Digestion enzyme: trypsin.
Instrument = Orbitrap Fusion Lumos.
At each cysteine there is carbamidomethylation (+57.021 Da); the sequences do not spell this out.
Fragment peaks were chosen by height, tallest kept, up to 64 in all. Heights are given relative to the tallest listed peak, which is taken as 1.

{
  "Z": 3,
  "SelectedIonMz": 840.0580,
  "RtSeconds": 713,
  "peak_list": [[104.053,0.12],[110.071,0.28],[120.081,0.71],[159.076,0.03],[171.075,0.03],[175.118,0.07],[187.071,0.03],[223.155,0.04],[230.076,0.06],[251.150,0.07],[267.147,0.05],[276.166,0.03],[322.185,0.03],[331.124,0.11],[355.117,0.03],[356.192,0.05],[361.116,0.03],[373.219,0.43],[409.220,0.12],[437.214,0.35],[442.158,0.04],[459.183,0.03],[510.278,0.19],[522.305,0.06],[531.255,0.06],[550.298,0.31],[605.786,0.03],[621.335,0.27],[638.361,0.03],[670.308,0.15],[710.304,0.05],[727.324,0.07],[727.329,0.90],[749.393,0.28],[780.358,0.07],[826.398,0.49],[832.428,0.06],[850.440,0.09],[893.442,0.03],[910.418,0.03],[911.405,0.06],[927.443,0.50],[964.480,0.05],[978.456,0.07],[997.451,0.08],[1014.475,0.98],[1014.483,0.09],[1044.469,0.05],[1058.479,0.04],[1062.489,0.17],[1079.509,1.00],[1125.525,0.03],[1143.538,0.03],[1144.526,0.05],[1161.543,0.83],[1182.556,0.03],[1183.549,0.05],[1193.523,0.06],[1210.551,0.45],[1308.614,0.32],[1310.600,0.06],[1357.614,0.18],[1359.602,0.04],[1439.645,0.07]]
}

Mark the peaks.
imm(M) 104.05
imm(H) 110.07
imm(F) 120.08
a2 159.08
y1 175.12
b2 187.07
LH-CO internal 223.16
ND internal 230.08
LH internal 251.15
y2 276.17
ALH internal 322.19
TND internal 331.12
GCH internal 355.12
y3-NH3 356.19
NDM internal 361.12
y3 373.22
a4 409.22
b4 437.21
QTND internal 459.18
y4 510.28
a5 522.31
b10-H2O++ 531.26
b5 550.30
b6 621.34
y5 670.31
y6-NH3 710.30
y6 727.33
b7 749.39
y7 826.40
b8-H2O 832.43
b8 850.44
y8-NH3 910.42
y8 927.44
b9 964.48
y9-NH3 997.45
y9 1014.48
b10-NH3 1062.49
b10 1079.51
y10-H2O 1143.54
y10-NH3 1144.53
y10 1161.54
a11 1182.56
b11-NH3 1193.52
b11 1210.55
y11 1308.61
b12 1357.61
y12 1439.65

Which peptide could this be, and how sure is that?
DALHLAQTNDMFFSTVGCHPTR - secure, 99%

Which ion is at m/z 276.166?
At m/z 276.166 the ion is y2, which denotes the last 2 residues (TR), charge 1+.